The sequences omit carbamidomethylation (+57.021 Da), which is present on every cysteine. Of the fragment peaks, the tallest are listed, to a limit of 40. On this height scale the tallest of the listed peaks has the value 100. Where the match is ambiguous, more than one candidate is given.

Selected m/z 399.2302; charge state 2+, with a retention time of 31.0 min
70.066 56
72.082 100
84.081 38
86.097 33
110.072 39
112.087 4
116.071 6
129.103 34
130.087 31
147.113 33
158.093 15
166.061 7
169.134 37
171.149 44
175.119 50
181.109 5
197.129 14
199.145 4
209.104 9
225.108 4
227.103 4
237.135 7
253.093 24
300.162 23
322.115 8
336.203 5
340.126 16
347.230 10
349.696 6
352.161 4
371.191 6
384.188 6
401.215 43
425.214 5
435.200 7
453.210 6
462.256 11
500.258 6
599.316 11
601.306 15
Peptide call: VVHDSIK, secure
Chemical formula: C35H60N10O11
Theoretical neutral mass: 796.4443 Da
Matched intensity: 62%
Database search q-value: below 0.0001
Measured neutral mass: 796.446 Da
Order not shown by the fragments: S5-I6
Marked peaks:
72.082 → imm V
84.081 → imm K-NH3
86.097 → imm L/I
110.072 → imm H
129.103 → y_1-H2O
130.087 → y_1-NH3
147.113 → y_1
171.149 → a_2
199.145 → b_2
237.135 → internal VH
253.093 → internal HD
300.162 → y_5 2+
322.115 → internal HDS-H2O
336.203 → b_3
340.126 → internal HDS
347.230 → y_3
349.696 → y_6 2+
352.161 → internal VHD
453.210 → internal HDSI
462.256 → y_4
599.316 → y_5

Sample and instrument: Sample origin: Staphylococcus aureus. Conditions of this sample: strain: SA191REV (sequence type 239); material: cells; medium: LB. Digestion enzyme: trypsin. The peptides were measured on Q Exactive HF.